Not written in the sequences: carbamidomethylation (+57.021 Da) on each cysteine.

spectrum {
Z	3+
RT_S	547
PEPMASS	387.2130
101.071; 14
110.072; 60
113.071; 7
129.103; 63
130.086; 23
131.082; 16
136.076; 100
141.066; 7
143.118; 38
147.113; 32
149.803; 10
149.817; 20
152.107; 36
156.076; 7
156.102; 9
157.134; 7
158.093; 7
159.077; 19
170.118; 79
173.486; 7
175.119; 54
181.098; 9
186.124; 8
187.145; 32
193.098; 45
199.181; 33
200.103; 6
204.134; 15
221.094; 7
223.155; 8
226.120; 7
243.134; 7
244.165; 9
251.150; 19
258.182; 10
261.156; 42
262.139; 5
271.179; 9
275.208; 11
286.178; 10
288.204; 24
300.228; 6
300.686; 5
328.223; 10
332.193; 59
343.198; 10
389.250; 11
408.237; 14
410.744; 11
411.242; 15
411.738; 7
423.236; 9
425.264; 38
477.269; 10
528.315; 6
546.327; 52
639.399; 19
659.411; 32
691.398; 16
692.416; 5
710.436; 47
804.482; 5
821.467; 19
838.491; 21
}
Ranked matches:
1. TGYQAK(+86.04)HIR (90%)
Modified residues: hydroxyisobutyrylation on K6
Elemental formula: C51H82N16O15
Theoretical neutral mass: 1158.6146 Da
Bonds covered: 7 of 8
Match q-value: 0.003
From protein: Fatty acid synthase (Fasn, P19096)
Protein positions: 1915-1923
Neutral mass: 1158.617 Da
Stretches of unproven order: T1-G2
Ions assigned:
101.071	imm(Q)
110.072	imm(H)
131.082	a(2)
136.076	imm(Y)
141.066	b(2)-H2O
158.093	y(1)-NH3
159.077	b(2)
175.119	y(1)
271.179	y(2)-NH3
288.204	y(2)
408.237	y(3)-NH3
411.242	y(6)-NH3(2+)
423.236	int. AK(+86.04)H
425.264	y(3)
639.399	y(4)
710.436	y(5)
821.467	y(6)-NH3
838.491	y(6)

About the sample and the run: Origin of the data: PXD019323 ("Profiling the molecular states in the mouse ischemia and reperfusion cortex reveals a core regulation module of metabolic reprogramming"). The sample analysed here came from Mus musculus. Digestion: trypsin. The peptide ions were fragmented by HCD; the mass spectrometer was Q Exactive Plus.